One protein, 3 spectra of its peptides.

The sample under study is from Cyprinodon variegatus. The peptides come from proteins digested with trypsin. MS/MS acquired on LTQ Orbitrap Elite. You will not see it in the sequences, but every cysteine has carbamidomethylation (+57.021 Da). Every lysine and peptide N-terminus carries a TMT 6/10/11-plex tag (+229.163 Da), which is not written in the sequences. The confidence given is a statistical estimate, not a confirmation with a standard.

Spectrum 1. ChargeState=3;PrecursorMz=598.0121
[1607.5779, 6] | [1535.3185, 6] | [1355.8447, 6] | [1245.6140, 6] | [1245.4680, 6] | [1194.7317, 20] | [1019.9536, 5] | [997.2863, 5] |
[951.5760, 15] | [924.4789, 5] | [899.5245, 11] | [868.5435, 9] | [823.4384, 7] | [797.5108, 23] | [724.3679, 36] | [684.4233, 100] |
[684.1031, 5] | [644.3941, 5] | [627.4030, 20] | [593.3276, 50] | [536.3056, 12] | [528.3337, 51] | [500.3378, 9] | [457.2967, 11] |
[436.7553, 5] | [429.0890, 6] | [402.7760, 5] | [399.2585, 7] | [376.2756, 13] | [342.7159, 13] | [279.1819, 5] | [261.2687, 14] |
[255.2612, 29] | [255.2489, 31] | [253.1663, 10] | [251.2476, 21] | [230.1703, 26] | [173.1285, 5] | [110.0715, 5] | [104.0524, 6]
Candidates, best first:
1) GLGAVGLATVMGCK [99%]
Assignments: {"104.0524": "imm M", "230.1703": "tag ion", "376.2756": "y1", "457.2967": "b3", "500.3378": "a4", "528.3337": "b4", "536.3056": "y2", "593.3276": "y3", "627.4030": "b5", "684.4233": "b6", "724.3679": "y4", "797.5108": "b7", "823.4384": "y5", "868.5435": "b8", "924.4789": "y6", "951.5760": "b9-H2O"}

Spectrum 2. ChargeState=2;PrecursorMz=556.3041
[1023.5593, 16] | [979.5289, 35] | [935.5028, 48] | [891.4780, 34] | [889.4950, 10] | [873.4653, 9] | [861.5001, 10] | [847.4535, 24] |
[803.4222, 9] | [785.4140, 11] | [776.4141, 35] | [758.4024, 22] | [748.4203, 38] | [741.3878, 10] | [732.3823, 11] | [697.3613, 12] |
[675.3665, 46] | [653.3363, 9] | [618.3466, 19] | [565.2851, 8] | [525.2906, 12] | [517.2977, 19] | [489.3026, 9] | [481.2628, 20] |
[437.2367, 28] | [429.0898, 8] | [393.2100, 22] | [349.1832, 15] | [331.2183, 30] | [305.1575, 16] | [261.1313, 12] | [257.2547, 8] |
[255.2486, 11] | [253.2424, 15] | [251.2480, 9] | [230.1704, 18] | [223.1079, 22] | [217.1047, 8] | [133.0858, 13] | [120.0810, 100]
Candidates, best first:
1) TWTGTLFG [98%]
Assignments: {"120.0810": "imm F", "223.1079": "y2", "230.1704": "tag ion", "331.2183": "b1", "437.2367": "y4", "489.3026": "a2", "517.2977": "b2", "618.3466": "b3", "675.3665": "b4", "748.4203": "a5", "758.4024": "b5-H2O", "776.4141": "b5", "861.5001": "a6", "889.4950": "b6"}

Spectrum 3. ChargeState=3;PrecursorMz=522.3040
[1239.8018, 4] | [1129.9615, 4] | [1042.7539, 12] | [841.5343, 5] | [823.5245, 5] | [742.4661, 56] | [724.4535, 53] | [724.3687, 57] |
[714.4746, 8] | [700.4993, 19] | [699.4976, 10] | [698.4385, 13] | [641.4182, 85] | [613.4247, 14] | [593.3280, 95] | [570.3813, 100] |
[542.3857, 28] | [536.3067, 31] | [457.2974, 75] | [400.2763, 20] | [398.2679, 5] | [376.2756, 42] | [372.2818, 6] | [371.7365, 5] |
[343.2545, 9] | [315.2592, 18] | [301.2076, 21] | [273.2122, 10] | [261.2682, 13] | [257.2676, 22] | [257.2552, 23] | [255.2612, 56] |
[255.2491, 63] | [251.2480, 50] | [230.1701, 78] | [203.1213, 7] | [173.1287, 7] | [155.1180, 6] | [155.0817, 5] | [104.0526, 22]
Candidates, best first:
1) AVGLATVMGCK [99%]
Assignments: {"104.0526": "imm M", "230.1701": "tag ion", "273.2122": "a1", "301.2076": "b1", "372.2818": "a2", "376.2756": "y1", "400.2763": "b2", "457.2974": "b3", "536.3067": "y2", "542.3857": "a4", "570.3813": "b4", "593.3280": "y3", "613.4247": "a5", "641.4182": "b5", "714.4746": "a6", "724.3687": "y4", "724.4535": "b6-H2O", "742.4661": "b6", "823.5245": "b7-H2O", "841.5343": "b7"}

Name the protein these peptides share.
Alcohol dehydrogenase 1-like (A0A3Q2GMJ4).

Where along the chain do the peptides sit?
GLGAVGLATVMGCK (200-213), AVGLATVMGCK (203-213), TWTGTLFG (312-319).

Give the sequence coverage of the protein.
Coverage by residue: 22 of 348 (6%).